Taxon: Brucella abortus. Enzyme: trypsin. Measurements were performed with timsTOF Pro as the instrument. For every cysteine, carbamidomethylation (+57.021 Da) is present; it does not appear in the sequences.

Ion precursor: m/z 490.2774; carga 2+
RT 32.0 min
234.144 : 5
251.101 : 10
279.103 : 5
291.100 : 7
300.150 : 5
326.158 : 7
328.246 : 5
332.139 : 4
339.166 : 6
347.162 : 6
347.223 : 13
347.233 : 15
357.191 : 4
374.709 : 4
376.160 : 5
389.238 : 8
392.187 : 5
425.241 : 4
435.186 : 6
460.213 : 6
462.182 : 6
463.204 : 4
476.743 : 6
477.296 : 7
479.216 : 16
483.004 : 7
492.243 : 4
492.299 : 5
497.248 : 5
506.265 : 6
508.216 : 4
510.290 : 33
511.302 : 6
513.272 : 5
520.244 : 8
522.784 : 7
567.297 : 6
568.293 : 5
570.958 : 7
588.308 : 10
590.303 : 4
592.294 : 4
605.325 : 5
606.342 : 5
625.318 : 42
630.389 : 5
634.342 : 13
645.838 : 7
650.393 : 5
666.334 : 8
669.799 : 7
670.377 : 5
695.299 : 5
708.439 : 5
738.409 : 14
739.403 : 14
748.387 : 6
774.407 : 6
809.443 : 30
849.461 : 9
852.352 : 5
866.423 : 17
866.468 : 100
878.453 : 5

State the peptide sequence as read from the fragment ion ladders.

The uncharged mass of the precursor at m/z 490.2774 (2+) is 978.540 Da.

y ions, from the C-terminus, starting at water plus a proton (19.018):
y2 234.144: +215.126 = possibly K + S
y3 347.233: +113.089 = L/I
y4 510.290: +163.057 = Y
y5 625.318: +115.028 = D
y6 738.409: +113.091 = L/I
y7 809.443: +71.034 = A
y8 866.468: +57.025 = G
Beyond the last y ion, up to the whole peptide (MH+): 113.08 = L/I

So far the sequence reads LGALDYL{215.126}, with masses in place of the unread parts. Read L as L or I.

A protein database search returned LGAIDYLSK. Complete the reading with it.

SK weighs 215.127, for the gap of 215.126.
The whole peptide comes to 978.539 Da, against 978.540 measured.

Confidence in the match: very high
Identified fragments:
- 234.14: y2
- 347.23: y3
- 479.22: int(DYLS)
- 510.29: y4
- 625.32: y5
- 738.41: y6
- 809.44: y7
- 866.47: y8